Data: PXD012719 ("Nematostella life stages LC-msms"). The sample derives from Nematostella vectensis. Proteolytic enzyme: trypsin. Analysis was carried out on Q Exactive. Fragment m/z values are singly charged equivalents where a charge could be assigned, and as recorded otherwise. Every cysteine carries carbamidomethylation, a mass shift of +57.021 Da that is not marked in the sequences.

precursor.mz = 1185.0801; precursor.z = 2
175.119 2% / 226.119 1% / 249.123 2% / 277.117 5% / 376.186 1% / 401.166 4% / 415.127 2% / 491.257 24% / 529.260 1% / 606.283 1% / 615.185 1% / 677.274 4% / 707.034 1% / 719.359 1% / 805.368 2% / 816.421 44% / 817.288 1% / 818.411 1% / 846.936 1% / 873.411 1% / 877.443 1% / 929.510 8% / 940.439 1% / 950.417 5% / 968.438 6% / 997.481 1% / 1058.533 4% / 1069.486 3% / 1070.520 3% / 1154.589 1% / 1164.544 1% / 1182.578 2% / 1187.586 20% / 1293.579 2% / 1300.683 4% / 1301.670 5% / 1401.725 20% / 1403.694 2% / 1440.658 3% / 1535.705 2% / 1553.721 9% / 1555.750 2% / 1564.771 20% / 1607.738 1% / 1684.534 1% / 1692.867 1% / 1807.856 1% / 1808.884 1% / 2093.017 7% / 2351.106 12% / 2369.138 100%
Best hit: FEVGEDKYTIEEIPLDSGATR
Conf.: secure
Close rivals: none found
Modifications: none
Chemical formula: C104H161N25O38
Calculated monoisotopic mass: 2368.1434 Da
Precursor mass error: +0.9 ppm
Cleavages seen: 14 of 20
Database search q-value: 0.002
Measured neutral mass: 2368.146 Da
Peptide ends: one end was not made by the enzyme
Residues the ladder does not order: F1-E2, G4-D6, S17-T20
Fragment assignments:
y1+ 175.12
a2+ 249.12
b2+ 277.12
b3+ 376.19
internal VGED 401.17
y5+ 491.26
y6+ 606.28
b6+ 677.27
y7+ 719.36
b7+ 805.37
y8+ 816.42
y15++ 846.94
y9+ 929.51
a8+ 940.44
b8-H2O+ 950.42
b8+ 968.44
y18++ 997.48
y10+ 1058.53
b9+ 1069.49
b10-H2O+ 1164.54
b10+ 1182.58
y11+ 1187.59
b11-H2O+ 1293.58
y12+ 1300.68
y13+ 1401.73
b12+ 1440.66
b13-H2O+ 1535.71
b13+ 1553.72
y14+ 1564.77
y15+ 1692.87
y19+ 2093.02
precursor+ 2369.14